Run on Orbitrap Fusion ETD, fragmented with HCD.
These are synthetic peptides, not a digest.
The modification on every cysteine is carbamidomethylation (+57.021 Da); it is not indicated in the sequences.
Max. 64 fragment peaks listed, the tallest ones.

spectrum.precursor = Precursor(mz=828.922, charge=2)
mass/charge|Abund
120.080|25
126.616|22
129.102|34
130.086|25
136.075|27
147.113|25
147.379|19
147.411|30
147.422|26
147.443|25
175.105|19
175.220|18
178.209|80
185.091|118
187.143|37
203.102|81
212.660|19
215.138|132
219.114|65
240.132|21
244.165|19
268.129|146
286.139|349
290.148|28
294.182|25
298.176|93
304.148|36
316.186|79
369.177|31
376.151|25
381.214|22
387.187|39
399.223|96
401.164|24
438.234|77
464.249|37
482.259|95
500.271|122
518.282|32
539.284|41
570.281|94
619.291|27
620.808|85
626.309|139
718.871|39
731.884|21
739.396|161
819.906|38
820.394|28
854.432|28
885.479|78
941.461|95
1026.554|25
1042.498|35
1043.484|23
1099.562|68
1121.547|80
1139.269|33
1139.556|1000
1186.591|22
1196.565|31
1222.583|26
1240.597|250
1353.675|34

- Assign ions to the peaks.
  - 147.113: y1
- 294.182: y2
- 381.214: y3
- 438.234: y4
- 539.284: y5
- 626.309: y6
- 739.396: y7
- 854.432: y8
- 941.461: y9
- 1042.498: y10
- 1139.556: y11
- 570.281: y11++
- 1240.597: y12
- 620.808: y12++
- 1353.675: y13
- 203.102: b2
- 304.148: b3
- 518.282: b5
- 129.102: y1-H2O
- 130.086: y1-NH3
- 1121.547: y11-H2O
- 1222.583: y12-H2O
- 718.871: y14-H2O++
- 185.091: b2-H2O
- 286.139: b3-H2O
- 399.223: b4-H2O
- 500.271: b5-H2O
- 175.105: a2
- 819.906: parent-H2O++
- 820.394: parent-NH3++
- 187.143: internal TL-CO
- 215.138: internal TL
- 298.176: internal TTL-H2O
- 316.186: internal TTL
- 387.187: internal TPTS
- 401.164: internal PTSD
- 120.080: immonium F
- 1043.484: y10 isotope

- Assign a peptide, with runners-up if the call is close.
  TTTLTPTSDISTGSFK
Confidence: 0.99

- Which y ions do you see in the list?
  y1, y2, y3, y4, y5, y6, y7, y8, y9, y10, y11, y12 and y13.

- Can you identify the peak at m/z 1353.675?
  m/z 1353.675 is assigned as y13, that is, the last 13 residues (LTPTSDISTGSFK), charge 1+.

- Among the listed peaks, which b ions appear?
  b2, b3 and b5.